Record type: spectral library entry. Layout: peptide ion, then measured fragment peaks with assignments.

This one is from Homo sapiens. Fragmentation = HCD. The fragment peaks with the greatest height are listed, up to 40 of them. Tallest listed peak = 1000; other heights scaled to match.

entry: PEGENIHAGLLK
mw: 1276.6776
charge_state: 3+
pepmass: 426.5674
productMz: [102.055, 110.072, 120.081, 126.022, 129.102, 130.086, 136.076, 147.113, 159.076, 187.073, 199.108, 201.124, 204.134, 215.139, 227.102, 229.118, 242.150, 260.197, 275.171, 310.176, 319.703, 389.180, 411.225, 424.698, 430.304, 453.208, 475.286, 492.292, 495.755, 501.340, 509.752, 524.310, 526.299, 527.214, 581.815, 590.816, 623.377, 638.400, 640.291, 752.419]
i: [295, 739, 179, 168, 1000, 817, 663, 999, 133, 167, 582, 986, 266, 179, 219, 677, 174, 262, 143, 300, 213, 348, 280, 219, 178, 642, 218, 133, 433, 443, 225, 235, 312, 155, 200, 136, 929, 391, 169, 481]
annotation: ["imm E", "imm H", null, null, "y1-18", "y1-17", null, "y1", "internal-EG-28", "internal-EG", "a2", null, null, null, "b2", null, "internal-AGL", "y2", null, null, "y6^2+", "b7^2+", null, "b8^2+", "y4", "b9^2+", null, null, null, "y5", "b10^2+", null, "y10^2+", "b5", "y11-18^2+", "y11^2+", null, "y6", "b6", null]
Est. probability: 99%

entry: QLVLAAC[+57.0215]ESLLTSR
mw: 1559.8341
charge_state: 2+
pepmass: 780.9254
productMz: [120.081, 129.102, 130.065, 136.075, 157.134, 159.092, 175.119, 185.128, 185.165, 201.124, 213.160, 242.151, 249.123, 262.151, 296.197, 324.192, 363.201, 409.280, 437.275, 476.284, 483.238, 508.313, 544.318, 579.351, 589.369, 602.283, 610.826, 676.399, 805.438, 811.179, 820.457, 831.450, 907.418, 944.533, 947.491, 965.473, 992.545, 1036.509, 1107.547, 1220.630]
i: [129, 39, 33, 147, 29, 39, 94, 72, 92, 75, 31, 26, 89, 96, 99, 430, 227, 232, 561, 182, 33, 427, 66, 148, 41, 215, 27, 262, 246, 27, 27, 252, 29, 88, 37, 624, 69, 1000, 626, 90]
annotation: [null, null, null, null, "internal-LA-28", null, "y1", "internal-LA", "internal-LV-28", "internal-SL", "internal-LV", "b2", null, "y2", null, "b3-17", "y3", null, "b4-17", "y4", "y8^2+", "b5-17", null, "b6-17", "y5", null, "y11^2+", "y6", "y7", null, null, null, null, null, null, "y8", null, "y9", "y10", "y11"]
Est. probability: 99%